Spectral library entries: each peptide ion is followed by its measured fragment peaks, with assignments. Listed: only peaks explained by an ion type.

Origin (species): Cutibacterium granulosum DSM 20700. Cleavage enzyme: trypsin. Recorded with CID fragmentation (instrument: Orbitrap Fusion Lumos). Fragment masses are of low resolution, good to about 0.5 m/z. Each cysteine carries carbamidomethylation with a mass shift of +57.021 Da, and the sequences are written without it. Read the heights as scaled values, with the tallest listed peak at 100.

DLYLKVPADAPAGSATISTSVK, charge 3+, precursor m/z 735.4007
1119.64 <9> [y12+ isotope]
1118.68 <16> [y12+]
1087.58 <53> [b10+ isotope]
1086.69 <79> [b10+]
1069.69 <9> [b10-H2O+ isotope]
1068.58 <19> [b10-H2O+]
951.59 <16> [y10+ isotope]
950.57 <48> [y10+]
936.53 <9> [b19++]
932.53 <15> [y10-H2O+]
927.57 <9> [b19-H2O++]
894.52 <9> [y9+ isotope]
893.61 <25> [y9+]
886.41 <31> [b18++]
807.44 <11> [y8+ isotope]
806.46 <22> [y8+]
726.48 <25> [b15-H2O++]
714.47 <10> [b6-H2O+]
656.69 <21> [b13++]
635.36 <15> [y6+ isotope]
634.41 <37> [y6+]
633.34 <8> [b5+]
627.78 <16> [b12++]
560.03 <100> [y12++]
550.96 <48> [y12-H2O++]
522.34 <8> [y5+ isotope]
521.38 <41> [y5+]
505.22 <11> [b4+]
435.27 <10> [y4+ isotope]
434.28 <43> [y4+]
392.33 <15> [b3+]
333.24 <19> [y3+]
229.11 <8> [b2+]
Confidence in the match: firm

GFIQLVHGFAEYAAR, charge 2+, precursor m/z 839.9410
1234.62 <8> [y11+ isotope]
1233.73 <10> [y11+]
1200.70 <7> [b11+ isotope]
1199.66 <11> [b11+]
1121.64 <18> [y10+ isotope]
1120.64 <42> [y10+]
1070.72 <7> [b10+]
1022.60 <37> [y9+ isotope]
1021.55 <100> [y9+]
999.54 <7> [b9+]
885.46 <19> [y8+ isotope]
884.52 <84> [y8+]
852.48 <7> [b8+]
827.50 <18> [y7+]
796.41 <9> [b7+ isotope]
795.48 <40> [b7+]
767.46 <11> [a7+]
738.13 <8> [y13++]
680.36 <19> [y6+]
659.42 <5> [b6+ isotope]
658.40 <21> [b6+]
630.46 <4> [a6+]
609.34 <9> [y5+]
559.33 <15> [b5+]
542.38 <5> [b5-NH3+]
531.37 <6> [a5+]
500.22 <8> [b9++]
480.30 <23> [y4+]
446.33 <4> [b4+]
429.32 <6> [b4-NH3+]
318.16 <5> [b3+]
317.23 <4> [y3+]
Confidence in the match: firm

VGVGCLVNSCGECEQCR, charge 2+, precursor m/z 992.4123
1399.62 <13> [y11+ isotope]
1398.63 <38> [y11+]
1300.60 <33> [y10+ isotope]
1299.59 <100> [y10+]
1281.46 <10> [y10-H2O+]
1186.59 <22> [y9+ isotope]
1185.48 <55> [y9+]
1099.37 <11> [y8+ isotope]
1098.43 <47> [y8+]
983.62 <43> [precursor-H2O++]
943.17 <9> [y16++]
938.37 <41> [y7+]
914.52 <12> [y15++]
886.39 <9> [b9+]
865.07 <17> [y14++]
799.45 <12> [b8+]
753.41 <11> [y5+ isotope]
752.34 <40> [y5+]
685.41 <28> [b7+]
667.41 <19> [b7-H2O+]
592.25 <11> [y4+]
586.30 <19> [b6+]
463.20 <15> [y3+]
335.26 <9> [y2+]
Confidence in the match: firm

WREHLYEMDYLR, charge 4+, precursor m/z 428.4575
712.58 <6> [b10++]
630.83 <47> [b9++]
573.22 <19> [b8++]
567.32 <12> [y4+ isotope]
566.30 <49> [y4+]
548.27 <24> [y4-H2O+]
507.96 <90> [b7++]
452.30 <19> [y3+ isotope]
451.30 <100> [y3+]
444.19 <5> [a3+]
421.06 <45> [b9+++]
288.16 <32> [y2+]
175.12 <28> [y1+]
136.05 <12> [imm Y]
Confidence in the match: firm

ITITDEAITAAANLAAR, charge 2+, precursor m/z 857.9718
1470.87 <10> [b15+ isotope]
1469.93 <17> [b15+]
1452.95 <8> [b15-H2O+ isotope]
1451.84 <14> [b15-H2O+]
1398.86 <7> [b14+]
1172.82 <11> [y12+ isotope]
1171.75 <18> [y12+]
1042.69 <13> [y11+]
1030.63 <10> [b10+ isotope]
1029.60 <21> [b10+]
1011.68 <19> [b10-H2O+]
971.65 <36> [y10+]
958.55 <10> [b9+]
841.51 <9> [y9-NH3+]
839.53 <41> [b8-H2O+]
758.38 <12> [y8+ isotope]
757.48 <51> [y8+]
744.44 <14> [b7+]
740.54 <7> [y8-NH3+]
726.43 <22> [b7-H2O+]
687.49 <14> [y7+ isotope]
686.52 <100> [y7+]
616.38 <10> [y6+ isotope]
615.37 <60> [y6+]
544.27 <37> [b5+ or y5+]
430.30 <12> [y4+]
Confidence in the match: firm